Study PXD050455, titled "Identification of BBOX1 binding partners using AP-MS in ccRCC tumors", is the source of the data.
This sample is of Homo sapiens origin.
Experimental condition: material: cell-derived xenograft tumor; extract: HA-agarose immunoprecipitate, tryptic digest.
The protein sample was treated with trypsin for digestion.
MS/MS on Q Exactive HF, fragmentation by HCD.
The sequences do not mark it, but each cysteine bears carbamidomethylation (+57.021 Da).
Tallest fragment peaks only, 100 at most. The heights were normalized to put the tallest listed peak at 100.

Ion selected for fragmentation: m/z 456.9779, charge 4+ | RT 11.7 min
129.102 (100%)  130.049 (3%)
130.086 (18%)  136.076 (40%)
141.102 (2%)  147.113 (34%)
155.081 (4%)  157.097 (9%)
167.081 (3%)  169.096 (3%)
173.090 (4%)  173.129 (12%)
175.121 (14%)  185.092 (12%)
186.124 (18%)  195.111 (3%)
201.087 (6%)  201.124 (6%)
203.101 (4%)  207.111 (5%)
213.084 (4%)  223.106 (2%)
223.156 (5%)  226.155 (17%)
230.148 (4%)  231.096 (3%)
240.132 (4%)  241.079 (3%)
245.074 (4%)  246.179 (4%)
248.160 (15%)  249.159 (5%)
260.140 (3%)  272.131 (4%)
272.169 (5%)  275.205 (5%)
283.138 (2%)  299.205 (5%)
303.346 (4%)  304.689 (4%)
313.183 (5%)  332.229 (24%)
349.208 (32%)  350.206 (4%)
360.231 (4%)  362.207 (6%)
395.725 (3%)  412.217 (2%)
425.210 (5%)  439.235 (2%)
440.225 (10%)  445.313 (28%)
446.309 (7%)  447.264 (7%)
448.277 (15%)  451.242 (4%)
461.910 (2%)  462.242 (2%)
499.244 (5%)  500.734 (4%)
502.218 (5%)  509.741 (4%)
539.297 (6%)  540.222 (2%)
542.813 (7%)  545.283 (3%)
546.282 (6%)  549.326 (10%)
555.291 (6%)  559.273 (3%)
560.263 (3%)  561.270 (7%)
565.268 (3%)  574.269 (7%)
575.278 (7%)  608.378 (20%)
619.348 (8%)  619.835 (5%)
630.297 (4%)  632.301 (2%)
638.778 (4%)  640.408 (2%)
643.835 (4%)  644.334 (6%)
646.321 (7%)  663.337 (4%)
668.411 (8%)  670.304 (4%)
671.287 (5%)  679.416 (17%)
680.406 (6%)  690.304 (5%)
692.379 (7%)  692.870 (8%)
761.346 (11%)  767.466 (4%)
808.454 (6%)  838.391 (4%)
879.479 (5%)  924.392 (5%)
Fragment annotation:
* 147.113 = y1
* 248.160 = y2
* 349.208 = y3
* 448.277 = y4
* 549.326 = y5
* 185.092 = b2
* 313.183 = b3
* 157.097 = b3 2+
* 499.244 = b5
* 646.321 = b6
* 509.741 = b9 2+
* 574.269 = b10 2+
* 638.778 = b11 2+
* 560.263 = b15 3+
* 129.102 = y1-H2O
* 130.086 = y1-NH3
* 230.148 = y2-H2O
* 167.081 = b2-H2O
* 500.734 = b9-H2O 2+
* 565.268 = b10-H2O 2+
* 412.217 = int(PKGE)
Proposed sequence: SPKGEFKDEEETVTTK
Match confidence: very strong
Modified residues: none
Chemical formula: C78H125N19O31
Calculated mass: 1823.8789 Da
Bonds covered: 11 of 15
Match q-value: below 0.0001
Neutral mass: 1823.882 Da
Stretches of unproven order: S1-P2, G4-E5, K7-E9